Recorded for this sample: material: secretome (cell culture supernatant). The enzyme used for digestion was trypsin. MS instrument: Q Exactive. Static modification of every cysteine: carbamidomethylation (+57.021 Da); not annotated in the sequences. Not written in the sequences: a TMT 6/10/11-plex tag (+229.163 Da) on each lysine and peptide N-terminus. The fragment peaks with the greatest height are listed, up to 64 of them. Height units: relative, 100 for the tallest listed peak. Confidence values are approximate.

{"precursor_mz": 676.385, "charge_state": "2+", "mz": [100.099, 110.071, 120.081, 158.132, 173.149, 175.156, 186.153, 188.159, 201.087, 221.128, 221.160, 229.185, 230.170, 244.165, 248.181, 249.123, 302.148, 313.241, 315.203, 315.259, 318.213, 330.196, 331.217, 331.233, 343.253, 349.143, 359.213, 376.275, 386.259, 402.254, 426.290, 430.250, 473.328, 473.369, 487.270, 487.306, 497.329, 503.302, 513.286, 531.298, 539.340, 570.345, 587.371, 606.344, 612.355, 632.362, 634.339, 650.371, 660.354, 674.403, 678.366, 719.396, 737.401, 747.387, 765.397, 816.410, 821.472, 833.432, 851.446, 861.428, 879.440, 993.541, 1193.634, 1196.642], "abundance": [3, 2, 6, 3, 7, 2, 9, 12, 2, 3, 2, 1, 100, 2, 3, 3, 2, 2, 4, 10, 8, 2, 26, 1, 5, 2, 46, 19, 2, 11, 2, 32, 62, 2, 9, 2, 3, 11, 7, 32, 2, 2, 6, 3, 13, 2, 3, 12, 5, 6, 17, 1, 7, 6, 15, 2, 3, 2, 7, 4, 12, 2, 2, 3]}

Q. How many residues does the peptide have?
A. 8 residues.

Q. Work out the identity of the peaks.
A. 376.275 is y1 +K; 473.328 is y2 +P; 587.371 is y3 +N; 674.403 is y4 +S; 821.472 is y5 +F; 359.213 is b1 +E; 430.250 is b2 +A; 531.298 is b3 +T; 678.366 is b4 +F; 765.397 is b5 +S; 879.440 is b6 +N; 570.345 is y3-17; 513.286 is b3-18; 660.354 is b4-18; 747.387 is b5-18; 861.428 is b6-18; 331.217 is a1; 402.254 is a2; 503.302 is a3; 650.371 is a4; 737.401 is a5; 851.446 is a6; 221.128 is TF-28 internal; 249.123 is TF internal; 120.081 is F immonium; 230.170 is cleaved tag

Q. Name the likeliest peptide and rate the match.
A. EATFSNPK
Reliability: 99%
Also possible: none

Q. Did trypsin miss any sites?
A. No.

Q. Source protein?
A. Cold shock domain-containing protein E1 (CSDE1, O75534), residues 435 to 442.

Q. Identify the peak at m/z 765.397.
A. m/z 765.397: b5, the first 5 residues (EATFS), charge 1+.

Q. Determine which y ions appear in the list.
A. y1, y2, y3, y4 and y5.